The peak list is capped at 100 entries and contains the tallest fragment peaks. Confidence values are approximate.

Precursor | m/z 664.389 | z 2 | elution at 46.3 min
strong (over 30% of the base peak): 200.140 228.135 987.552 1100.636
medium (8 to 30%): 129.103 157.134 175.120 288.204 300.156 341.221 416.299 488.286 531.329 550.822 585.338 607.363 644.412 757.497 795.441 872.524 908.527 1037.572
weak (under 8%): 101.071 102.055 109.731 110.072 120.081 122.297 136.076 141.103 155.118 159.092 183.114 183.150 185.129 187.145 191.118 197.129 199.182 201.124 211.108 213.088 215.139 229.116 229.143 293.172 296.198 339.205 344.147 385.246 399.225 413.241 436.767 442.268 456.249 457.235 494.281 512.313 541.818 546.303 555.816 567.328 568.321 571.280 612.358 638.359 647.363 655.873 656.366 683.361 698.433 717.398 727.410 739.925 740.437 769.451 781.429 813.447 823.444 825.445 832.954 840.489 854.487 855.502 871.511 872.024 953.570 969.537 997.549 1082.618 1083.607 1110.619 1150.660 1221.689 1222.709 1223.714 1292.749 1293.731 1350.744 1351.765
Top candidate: NILDDIIDKIR - high
Formula: C58H102N16O19
Matched intensity: 64%
Bond coverage: 10 of 10
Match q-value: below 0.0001
Protein: Uncharacterized protein (MMP1057, Q6LYD4)
Protein positions: 7-17
Taxon: Methanococcus maripaludis
Observed mass: 1326.763 Da
Residues the ladder does not order: none
Fragment assignments:
  175.120 y1
  288.204 y2
  416.299 y3
  531.329 y4
  644.412 y5
  757.497 y6
  872.524 y7
  436.767 y7^2+
  987.552 y8
  494.281 y8^2+
  1100.636 y9
  550.822 y9^2+
  607.363 y10^2+
  228.135 b2
  341.221 b3
  456.249 b4
  571.280 b5
  855.502 y7-17
  969.537 y8-18
  1082.618 y9-18
  1083.607 y9-17
  541.818 y9-18^2+
  211.108 b2-17
  568.321 b10-18^2+
  200.140 a2
  655.873 precursor-17^2+
  344.147 int LDD
  457.235 int ILDD

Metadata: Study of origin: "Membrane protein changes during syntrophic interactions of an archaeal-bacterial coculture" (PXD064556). The study covers Nitratidesulfovibrio vulgaris str. Hildenborough and Methanococcus maripaludis S2. The sample was digested using trypsin. Which instrument and fragmentation? Orbitrap Exploris 480 and HCD.